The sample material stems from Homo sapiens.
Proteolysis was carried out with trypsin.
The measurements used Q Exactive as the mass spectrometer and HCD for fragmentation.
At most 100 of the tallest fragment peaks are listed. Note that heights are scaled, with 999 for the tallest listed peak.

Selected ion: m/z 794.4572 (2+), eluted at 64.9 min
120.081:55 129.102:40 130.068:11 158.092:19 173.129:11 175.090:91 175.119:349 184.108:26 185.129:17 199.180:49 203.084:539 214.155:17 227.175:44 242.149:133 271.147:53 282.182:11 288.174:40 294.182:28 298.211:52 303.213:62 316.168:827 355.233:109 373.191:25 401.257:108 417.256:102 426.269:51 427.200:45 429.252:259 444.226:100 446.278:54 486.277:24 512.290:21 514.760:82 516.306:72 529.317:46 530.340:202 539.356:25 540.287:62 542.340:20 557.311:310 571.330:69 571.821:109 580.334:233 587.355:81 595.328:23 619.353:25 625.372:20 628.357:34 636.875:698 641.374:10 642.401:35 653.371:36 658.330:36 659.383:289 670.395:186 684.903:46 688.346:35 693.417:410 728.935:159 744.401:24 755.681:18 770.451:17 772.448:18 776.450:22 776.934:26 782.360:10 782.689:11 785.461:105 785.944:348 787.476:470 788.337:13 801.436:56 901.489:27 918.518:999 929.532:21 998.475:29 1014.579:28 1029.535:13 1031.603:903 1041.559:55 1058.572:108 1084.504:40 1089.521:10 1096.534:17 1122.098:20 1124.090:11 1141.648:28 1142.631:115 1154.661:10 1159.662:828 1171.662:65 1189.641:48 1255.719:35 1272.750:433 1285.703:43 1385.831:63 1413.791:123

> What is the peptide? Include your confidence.
#1 MAILQIMKELNKR | 0.99

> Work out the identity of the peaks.
158.09 y1-NH3+, 175.09 a2+, 175.12 y1+, 185.13 internal AI, 199.18 internal IL-CO, 203.08 b2+, 214.16 internal LQ-CO, 227.18 internal IL, 242.15 internal LQ, 288.17 a3+, 298.21 internal AIL, 303.21 y2+, 316.17 b3+, 355.23 internal ILQ, 373.19 internal QIM, 401.26 a4+, 417.26 y3+, 426.27 internal AILQ, 429.25 b4+, 486.28 internal LQIM, 516.31 y8++, 529.32 a5+, 530.34 y4+, 540.29 b5-NH3+, 557.31 b5+, 571.33 y9-H2O++, 571.82 y9-NH3++, 580.33 y9++, 628.36 y10-NH3++, 636.88 y10++, 641.37 y5-H2O+, 642.40 a6+, 653.37 b6-NH3+, 659.38 y5+, 670.40 b6+, 684.90 y11-NH3++, 693.42 y11++, 728.94 y12++, 770.45 y6-NH3+, 785.94 p-NH3++, 787.48 y6+, 801.44 b7+, 901.49 y7-NH3+, 918.52 y7+, 929.53 b8+, 1014.58 y8-NH3+, 1031.60 y8+, 1058.57 b9+, 1141.65 y9-H2O+, 1142.63 y9-NH3+, 1159.66 y9+, 1171.66 b10+, 1255.72 y10-NH3+, 1272.75 y10+, 1285.70 b11+, 1385.83 y11+, 1413.79 b12+

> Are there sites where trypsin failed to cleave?
The missed-cleavage count is 2, with no cut after K8 and K12.

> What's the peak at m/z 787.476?
You are looking at y6+ at m/z 787.476, which corresponds to the last 6 residues (KELNKR), charge 1+.

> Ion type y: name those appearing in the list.
y1, y2, y3, y4, y5, y6, y7, y8, y9, y10, y11 and y12.